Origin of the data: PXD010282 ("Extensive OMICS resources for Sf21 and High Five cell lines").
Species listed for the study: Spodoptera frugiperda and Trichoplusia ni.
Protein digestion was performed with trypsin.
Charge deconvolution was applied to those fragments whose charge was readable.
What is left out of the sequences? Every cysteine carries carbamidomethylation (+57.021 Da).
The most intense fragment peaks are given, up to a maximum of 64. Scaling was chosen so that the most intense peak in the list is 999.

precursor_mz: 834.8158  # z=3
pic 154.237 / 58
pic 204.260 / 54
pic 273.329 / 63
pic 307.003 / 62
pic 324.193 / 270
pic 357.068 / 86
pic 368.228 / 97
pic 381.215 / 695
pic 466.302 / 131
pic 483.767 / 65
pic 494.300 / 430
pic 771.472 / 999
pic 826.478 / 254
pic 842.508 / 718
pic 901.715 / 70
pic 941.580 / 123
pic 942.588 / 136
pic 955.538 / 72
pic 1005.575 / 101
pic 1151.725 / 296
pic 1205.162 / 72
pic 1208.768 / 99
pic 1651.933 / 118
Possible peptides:
#1 [Gln->pyro-Glu]-QLVGIFPLPTTSGGPLVAPVSSLLR [good]
Elemental formula: C117H192N28O32 | Precursor error: -0.1 ppm | Cleavages seen: 8 of 24 | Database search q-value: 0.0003 | Organism: Trichoplusia ni | Measured neutral mass: 2501.426 Da | Order taken from the database: Q1-V3, F6-L8, P9-G14, P15-L16, P19-R25
Peak assignments:
b3+	324.193
b4+	381.215
a5+	466.302
b5+	494.300
y7+	771.472
y17++	826.478
y8+	842.508
y9+	941.580
y9+ isotope	942.588
y11+	1151.725
y17+	1651.933